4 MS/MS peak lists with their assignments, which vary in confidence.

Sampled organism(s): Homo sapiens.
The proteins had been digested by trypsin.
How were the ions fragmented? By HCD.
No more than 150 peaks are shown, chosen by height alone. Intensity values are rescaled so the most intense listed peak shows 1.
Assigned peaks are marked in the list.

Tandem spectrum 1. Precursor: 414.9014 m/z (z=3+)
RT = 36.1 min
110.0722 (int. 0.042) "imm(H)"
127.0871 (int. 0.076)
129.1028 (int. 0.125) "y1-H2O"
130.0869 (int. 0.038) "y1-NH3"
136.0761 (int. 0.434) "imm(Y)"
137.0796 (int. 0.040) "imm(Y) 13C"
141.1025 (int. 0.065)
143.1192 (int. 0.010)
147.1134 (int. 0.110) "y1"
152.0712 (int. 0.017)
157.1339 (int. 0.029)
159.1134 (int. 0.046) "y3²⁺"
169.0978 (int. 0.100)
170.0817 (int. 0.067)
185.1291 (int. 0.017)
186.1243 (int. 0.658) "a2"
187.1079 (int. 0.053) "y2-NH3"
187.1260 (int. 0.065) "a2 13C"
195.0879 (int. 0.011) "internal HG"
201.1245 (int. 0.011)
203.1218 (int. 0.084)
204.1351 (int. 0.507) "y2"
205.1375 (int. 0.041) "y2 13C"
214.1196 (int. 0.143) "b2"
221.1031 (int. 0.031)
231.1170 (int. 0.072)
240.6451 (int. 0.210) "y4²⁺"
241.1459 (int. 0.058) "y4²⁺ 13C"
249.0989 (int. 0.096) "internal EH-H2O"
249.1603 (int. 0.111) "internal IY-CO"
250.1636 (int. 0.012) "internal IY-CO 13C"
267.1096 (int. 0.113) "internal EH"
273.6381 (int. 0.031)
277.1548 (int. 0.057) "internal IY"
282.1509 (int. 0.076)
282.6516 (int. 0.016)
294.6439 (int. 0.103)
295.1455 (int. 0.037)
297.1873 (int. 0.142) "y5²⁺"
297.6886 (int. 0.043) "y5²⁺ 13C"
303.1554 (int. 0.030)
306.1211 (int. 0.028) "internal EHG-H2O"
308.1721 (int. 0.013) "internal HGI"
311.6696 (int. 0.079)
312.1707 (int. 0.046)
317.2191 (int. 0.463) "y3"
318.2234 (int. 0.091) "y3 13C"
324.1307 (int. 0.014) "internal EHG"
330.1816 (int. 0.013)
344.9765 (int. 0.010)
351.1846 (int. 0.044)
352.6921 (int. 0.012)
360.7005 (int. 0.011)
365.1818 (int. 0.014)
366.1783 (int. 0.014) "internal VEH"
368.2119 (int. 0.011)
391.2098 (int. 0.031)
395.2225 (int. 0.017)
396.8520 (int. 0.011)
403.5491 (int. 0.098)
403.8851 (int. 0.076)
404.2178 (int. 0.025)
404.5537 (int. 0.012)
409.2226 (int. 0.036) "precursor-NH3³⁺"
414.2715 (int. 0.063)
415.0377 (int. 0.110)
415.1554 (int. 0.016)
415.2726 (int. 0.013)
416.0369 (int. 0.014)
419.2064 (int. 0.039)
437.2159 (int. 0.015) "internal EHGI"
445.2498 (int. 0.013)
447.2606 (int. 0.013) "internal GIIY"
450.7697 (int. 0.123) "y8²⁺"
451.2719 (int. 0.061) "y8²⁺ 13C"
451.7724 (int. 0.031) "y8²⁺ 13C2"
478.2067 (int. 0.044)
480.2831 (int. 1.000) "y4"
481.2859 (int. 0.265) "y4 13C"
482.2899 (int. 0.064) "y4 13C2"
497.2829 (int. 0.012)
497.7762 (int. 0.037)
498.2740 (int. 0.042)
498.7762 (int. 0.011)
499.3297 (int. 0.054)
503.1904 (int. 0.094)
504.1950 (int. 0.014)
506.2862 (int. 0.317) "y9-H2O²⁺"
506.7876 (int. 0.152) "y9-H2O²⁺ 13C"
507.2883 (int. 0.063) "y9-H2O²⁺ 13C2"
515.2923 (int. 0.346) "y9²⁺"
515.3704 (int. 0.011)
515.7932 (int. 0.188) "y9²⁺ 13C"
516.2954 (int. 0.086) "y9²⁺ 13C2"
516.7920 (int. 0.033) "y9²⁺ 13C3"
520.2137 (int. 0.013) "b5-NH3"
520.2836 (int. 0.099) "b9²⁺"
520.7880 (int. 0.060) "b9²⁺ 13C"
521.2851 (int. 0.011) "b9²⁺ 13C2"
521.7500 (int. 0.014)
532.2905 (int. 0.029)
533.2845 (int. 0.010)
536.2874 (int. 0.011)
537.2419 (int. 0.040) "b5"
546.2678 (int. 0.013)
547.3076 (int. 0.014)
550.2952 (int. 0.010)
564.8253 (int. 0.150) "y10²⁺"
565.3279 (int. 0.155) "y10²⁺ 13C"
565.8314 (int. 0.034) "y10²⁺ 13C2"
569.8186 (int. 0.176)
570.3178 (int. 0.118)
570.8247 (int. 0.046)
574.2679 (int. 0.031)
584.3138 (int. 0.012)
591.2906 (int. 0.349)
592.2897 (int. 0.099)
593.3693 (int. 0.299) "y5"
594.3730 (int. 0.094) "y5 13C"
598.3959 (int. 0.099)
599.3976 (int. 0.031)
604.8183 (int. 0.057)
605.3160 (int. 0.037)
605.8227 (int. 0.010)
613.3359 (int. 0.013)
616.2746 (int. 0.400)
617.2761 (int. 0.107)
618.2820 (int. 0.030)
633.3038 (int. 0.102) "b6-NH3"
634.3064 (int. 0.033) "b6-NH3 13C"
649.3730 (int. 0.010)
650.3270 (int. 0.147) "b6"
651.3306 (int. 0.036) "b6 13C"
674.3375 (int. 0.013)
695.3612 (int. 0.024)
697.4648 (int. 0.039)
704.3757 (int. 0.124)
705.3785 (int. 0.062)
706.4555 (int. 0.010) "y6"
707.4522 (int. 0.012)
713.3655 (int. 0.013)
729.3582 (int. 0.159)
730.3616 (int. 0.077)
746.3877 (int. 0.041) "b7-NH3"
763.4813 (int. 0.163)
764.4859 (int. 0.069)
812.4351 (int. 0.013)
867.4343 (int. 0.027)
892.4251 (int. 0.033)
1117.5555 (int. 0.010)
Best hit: NVEHGIIYIGK
Confidence in the match: 99%
Mods: none
Backbone bonds with an ion: 9 of 10
Organism: Homo sapiens
Measured neutral mass: 1241.682 Da
Order not fixed by the main ion series: H4-G5

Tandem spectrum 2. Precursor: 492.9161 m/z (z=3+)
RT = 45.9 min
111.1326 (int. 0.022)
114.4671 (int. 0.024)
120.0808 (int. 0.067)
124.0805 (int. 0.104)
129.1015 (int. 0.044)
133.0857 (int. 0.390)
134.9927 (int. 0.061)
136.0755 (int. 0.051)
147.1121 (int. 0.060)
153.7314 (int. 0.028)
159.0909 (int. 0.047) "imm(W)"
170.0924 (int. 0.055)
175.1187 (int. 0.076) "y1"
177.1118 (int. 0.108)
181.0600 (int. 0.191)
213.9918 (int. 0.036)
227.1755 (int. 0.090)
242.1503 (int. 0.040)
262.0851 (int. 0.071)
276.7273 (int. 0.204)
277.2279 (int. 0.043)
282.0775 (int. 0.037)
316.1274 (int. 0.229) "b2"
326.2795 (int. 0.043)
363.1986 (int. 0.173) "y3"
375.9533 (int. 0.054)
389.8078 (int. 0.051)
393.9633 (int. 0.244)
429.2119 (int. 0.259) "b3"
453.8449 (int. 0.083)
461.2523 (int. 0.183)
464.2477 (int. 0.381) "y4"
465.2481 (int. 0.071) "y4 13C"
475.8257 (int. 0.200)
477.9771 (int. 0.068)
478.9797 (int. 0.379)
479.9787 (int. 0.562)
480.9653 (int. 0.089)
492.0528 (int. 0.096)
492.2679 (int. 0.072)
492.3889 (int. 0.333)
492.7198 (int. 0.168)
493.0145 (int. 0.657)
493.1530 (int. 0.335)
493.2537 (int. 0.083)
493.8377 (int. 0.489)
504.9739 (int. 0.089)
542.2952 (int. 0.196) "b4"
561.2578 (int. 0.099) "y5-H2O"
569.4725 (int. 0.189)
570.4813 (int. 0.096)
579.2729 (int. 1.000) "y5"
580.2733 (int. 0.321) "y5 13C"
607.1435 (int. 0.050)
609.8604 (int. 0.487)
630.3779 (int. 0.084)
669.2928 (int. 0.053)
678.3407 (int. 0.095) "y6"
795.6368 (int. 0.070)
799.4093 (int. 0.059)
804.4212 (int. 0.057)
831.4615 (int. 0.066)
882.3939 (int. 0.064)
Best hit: WELLQ(+0.98)QVDTSTR
Confidence in the match: 60%
Alternative assignments: WELLQQ(+0.98)VDTSTR (confidence 35%)
Positional isomers that this scan does not fully resolve.
Organism: Homo sapiens
Measured neutral mass: 1475.726 Da

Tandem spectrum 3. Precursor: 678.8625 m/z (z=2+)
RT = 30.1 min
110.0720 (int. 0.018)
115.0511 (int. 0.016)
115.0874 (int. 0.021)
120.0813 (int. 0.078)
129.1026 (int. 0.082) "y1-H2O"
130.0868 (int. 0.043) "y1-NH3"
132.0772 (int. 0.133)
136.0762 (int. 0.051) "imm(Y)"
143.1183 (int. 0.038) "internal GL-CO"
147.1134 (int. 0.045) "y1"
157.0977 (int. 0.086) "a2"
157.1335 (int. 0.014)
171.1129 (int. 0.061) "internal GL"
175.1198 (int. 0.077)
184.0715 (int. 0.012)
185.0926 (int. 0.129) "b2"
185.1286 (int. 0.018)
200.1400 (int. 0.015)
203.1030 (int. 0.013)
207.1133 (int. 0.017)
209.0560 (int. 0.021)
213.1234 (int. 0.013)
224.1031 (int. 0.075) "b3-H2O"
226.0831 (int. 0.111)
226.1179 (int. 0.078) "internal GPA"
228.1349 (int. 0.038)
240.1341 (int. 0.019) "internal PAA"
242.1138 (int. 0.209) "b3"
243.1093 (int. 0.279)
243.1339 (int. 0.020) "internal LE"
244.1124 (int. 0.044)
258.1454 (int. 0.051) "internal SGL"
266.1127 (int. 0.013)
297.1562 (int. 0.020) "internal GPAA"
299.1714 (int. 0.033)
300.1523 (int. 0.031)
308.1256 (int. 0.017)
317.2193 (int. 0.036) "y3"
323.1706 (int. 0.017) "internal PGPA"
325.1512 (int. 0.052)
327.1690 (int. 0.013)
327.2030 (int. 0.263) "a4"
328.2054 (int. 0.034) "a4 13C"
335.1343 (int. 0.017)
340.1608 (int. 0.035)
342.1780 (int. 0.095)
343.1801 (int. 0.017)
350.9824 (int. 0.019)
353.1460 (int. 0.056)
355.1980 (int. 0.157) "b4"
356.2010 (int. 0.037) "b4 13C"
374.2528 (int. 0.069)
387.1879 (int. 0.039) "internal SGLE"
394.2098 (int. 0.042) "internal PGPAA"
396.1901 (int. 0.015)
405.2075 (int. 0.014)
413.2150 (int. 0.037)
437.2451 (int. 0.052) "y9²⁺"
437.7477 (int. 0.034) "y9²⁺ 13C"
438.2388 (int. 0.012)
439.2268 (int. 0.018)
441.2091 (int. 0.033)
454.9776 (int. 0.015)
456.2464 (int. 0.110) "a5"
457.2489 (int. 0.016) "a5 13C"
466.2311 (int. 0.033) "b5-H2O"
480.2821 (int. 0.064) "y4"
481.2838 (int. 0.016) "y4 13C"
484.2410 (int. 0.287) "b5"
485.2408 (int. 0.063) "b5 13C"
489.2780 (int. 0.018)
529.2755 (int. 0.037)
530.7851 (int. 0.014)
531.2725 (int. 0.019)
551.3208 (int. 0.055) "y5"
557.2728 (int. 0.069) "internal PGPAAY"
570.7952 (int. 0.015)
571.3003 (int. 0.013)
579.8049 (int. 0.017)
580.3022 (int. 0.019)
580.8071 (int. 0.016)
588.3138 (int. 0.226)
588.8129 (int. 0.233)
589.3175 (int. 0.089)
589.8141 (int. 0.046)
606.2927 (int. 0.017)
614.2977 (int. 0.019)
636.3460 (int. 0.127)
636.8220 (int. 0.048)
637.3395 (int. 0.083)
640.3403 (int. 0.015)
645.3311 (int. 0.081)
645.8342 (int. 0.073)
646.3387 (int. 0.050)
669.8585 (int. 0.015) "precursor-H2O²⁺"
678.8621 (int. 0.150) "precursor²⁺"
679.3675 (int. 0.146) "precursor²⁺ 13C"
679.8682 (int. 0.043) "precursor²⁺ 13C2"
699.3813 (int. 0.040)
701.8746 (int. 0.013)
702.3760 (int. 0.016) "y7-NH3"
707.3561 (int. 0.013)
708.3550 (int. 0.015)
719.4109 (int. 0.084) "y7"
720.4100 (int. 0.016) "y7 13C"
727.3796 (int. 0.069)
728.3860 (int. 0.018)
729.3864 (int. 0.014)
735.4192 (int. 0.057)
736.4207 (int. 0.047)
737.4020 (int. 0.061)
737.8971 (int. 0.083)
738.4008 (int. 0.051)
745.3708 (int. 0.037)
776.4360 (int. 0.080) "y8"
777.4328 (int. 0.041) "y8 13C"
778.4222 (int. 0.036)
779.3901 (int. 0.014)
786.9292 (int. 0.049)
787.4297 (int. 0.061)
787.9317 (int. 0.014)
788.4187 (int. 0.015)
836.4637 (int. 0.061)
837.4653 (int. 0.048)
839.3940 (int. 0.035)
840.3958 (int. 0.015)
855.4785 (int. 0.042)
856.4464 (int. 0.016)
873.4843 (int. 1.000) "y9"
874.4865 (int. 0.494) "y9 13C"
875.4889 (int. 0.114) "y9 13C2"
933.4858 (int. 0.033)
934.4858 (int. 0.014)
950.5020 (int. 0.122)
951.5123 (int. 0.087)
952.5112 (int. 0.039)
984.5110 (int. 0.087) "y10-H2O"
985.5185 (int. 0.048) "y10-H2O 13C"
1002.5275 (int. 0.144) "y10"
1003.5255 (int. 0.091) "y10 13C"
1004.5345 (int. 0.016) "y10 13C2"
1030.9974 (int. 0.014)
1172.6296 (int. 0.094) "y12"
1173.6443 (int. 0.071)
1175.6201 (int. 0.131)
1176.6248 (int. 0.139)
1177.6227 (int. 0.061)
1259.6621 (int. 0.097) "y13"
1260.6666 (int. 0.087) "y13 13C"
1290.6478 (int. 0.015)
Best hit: PSGLEPGPAAYGLK
Confidence in the match: 99%
Mods: none
Backbone bonds with an ion: 11 of 13
Organism: Homo sapiens
Measured neutral mass: 1355.710 Da
Order not fixed by the main ion series: P8-A9, G12-L13

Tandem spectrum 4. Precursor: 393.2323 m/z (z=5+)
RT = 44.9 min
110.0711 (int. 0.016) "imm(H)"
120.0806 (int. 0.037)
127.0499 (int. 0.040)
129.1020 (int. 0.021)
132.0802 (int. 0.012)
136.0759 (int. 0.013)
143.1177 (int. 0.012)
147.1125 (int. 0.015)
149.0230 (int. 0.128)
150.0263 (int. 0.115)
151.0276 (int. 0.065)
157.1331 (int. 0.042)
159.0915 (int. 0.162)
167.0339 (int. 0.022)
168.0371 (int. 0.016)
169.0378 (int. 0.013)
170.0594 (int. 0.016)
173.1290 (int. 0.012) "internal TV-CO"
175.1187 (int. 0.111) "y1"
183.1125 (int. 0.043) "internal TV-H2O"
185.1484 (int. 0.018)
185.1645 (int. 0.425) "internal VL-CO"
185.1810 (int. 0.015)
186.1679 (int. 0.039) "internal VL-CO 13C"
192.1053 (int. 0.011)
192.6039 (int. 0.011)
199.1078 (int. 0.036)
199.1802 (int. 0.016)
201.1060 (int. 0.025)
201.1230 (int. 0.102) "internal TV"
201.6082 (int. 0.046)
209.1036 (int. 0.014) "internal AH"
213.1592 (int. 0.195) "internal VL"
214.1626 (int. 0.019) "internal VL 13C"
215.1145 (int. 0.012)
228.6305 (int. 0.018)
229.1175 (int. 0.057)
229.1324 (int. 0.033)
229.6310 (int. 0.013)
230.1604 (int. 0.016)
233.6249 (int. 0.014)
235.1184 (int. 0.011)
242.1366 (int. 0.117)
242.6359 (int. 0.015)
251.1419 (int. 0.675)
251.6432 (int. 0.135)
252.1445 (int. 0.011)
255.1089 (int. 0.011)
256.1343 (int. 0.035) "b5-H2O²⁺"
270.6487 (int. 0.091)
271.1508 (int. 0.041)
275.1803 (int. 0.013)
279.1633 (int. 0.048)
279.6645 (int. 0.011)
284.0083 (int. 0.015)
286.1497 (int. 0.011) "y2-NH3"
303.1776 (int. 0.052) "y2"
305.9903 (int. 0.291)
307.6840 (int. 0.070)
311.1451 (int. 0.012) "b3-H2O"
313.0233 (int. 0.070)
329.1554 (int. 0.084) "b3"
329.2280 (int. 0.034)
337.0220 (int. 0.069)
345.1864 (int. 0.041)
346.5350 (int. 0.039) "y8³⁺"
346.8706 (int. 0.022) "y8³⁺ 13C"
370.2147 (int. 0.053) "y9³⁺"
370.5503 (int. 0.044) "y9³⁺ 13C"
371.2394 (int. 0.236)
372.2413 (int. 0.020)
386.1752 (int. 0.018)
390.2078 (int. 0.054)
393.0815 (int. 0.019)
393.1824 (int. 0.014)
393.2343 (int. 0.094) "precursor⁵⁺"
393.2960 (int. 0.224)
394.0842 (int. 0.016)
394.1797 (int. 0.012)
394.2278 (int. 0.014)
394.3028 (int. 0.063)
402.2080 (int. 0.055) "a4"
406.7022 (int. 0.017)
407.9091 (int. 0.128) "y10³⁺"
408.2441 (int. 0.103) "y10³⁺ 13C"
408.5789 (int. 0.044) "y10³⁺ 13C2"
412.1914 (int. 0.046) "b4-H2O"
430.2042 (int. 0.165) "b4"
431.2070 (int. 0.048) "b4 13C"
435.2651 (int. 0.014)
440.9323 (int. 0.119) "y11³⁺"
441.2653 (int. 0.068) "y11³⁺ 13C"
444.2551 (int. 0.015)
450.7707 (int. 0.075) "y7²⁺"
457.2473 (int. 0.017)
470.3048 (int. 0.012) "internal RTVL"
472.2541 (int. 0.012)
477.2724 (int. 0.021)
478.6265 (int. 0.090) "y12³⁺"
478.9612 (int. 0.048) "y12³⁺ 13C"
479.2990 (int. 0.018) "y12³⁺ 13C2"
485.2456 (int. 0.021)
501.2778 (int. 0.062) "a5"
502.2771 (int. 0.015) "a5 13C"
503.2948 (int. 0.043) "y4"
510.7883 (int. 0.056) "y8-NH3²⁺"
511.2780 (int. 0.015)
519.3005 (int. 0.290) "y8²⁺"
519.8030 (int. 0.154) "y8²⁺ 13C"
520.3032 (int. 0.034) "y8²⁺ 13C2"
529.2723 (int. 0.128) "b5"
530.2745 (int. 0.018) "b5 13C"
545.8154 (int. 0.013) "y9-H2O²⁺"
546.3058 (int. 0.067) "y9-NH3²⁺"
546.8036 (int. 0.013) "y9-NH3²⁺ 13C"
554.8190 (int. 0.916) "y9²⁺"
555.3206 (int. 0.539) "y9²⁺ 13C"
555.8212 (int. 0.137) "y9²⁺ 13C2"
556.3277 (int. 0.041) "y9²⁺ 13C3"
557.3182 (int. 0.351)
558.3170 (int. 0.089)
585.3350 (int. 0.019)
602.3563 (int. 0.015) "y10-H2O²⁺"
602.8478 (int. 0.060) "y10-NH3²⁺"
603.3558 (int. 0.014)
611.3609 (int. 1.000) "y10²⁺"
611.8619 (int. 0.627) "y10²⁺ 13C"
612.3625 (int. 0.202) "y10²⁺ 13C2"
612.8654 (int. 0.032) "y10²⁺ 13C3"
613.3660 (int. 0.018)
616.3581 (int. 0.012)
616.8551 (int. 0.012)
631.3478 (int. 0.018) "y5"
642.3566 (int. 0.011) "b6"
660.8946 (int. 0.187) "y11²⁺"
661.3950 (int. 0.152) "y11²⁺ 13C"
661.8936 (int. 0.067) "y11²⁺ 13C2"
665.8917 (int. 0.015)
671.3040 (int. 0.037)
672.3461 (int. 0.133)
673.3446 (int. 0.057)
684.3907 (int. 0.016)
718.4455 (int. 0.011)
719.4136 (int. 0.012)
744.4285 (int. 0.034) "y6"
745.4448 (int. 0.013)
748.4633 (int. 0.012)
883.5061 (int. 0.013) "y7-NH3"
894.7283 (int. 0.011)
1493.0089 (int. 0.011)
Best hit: GDRTVLVIAHRLQTVQR
Confidence in the match: 99%
Mods: none
Backbone bonds with an ion: 13 of 16
Organism: Homo sapiens
Measured neutral mass: 1961.125 Da
Order not fixed by the main ion series: G1-R3, T14-V15